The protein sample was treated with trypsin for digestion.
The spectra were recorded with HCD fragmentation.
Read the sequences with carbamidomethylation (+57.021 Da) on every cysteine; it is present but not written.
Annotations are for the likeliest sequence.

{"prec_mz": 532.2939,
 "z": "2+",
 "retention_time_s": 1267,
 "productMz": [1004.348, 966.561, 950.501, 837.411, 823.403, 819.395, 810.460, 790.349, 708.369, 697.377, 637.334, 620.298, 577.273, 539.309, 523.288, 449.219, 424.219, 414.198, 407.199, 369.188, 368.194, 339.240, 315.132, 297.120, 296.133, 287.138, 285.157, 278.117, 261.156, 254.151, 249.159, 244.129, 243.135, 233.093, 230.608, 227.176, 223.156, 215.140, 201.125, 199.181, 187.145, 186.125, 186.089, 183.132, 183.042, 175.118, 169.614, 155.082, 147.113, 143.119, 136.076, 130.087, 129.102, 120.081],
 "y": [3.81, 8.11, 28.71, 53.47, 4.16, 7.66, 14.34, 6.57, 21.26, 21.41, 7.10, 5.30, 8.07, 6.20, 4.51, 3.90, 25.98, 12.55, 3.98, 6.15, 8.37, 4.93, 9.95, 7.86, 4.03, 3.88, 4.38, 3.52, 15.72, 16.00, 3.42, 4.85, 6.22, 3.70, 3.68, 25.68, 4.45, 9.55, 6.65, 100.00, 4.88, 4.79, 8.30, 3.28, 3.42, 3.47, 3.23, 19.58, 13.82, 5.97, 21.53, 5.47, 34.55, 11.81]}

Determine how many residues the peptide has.
Length: 9 residues.

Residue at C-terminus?
Lysine, K.

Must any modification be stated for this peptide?
Negative.

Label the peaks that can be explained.
* 147.113 = y1 +K
* 261.156 = y2 +N
* 424.219 = y3 +Y
* 523.288 = y4 +V
* 637.334 = y5 +N
* 708.369 = y6 +A
* 837.411 = y7 +E
* 950.501 = y8 +L
* 227.176 = b2 +IL
* 129.102 = y1-H2O
* 130.087 = y1-NH3
* 244.129 = y2-NH3
* 819.395 = y7-H2O
* 199.181 = a2
* 186.089 = int(AN)
* 215.140 = int(LE-CO)
* 243.135 = int(LE)
* 285.157 = int(ANV)
* 297.120 = int(EAN-H2O)
* 315.132 = int(EAN)
* 414.198 = int(EANV)
* 136.076 = imm Y

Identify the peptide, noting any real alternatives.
{"ILEANVYNK": "very strong, 99%"}

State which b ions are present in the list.
b2.

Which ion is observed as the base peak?
The ion at m/z 199.181 is a2, corresponding to the first 2 residues (IL), charge 1+, minus CO.

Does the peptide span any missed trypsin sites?
No missed cleavages.

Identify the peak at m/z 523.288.
At m/z 523.288: y4, corresponding to the last 4 residues (VYNK), charge 1+.